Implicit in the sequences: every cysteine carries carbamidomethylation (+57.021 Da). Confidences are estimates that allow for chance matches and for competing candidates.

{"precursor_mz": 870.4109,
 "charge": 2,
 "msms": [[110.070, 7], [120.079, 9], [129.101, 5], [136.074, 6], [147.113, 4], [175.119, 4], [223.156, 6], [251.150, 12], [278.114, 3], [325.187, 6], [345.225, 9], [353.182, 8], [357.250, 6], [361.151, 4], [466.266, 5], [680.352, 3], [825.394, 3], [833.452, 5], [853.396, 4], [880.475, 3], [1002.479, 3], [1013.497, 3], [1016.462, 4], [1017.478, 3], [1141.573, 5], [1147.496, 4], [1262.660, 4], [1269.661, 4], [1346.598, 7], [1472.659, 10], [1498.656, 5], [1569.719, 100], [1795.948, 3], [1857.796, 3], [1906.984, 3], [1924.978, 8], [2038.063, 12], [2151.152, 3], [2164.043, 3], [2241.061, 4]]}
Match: AVPPVEMYSGSFWNR, probability 0.90
Modifications: none | Bond coverage: 6 of 14 | Measured neutral mass: 1738.807 Da | Residues the ladder does not order: A1-V2, P4-E6, S9-N14
Assigned peaks: 120.079 is immonium F, 136.074 is immonium Y, 175.119 is y1+, 853.396 is y7+, 1016.462 is y8+, 1147.496 is y9+, 1472.659 is y12+, 1569.719 is y13+

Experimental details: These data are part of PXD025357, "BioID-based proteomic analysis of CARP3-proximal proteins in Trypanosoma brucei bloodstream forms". The sample material stems from Trypanosoma brucei. Sample conditions: material: cells; time: bloodstream form. The protease here was trypsin. For these measurements the instrument was Q Exactive. The peak lists were processed by MaxQuant, which moves fragments of known charge to their 1+ m/z.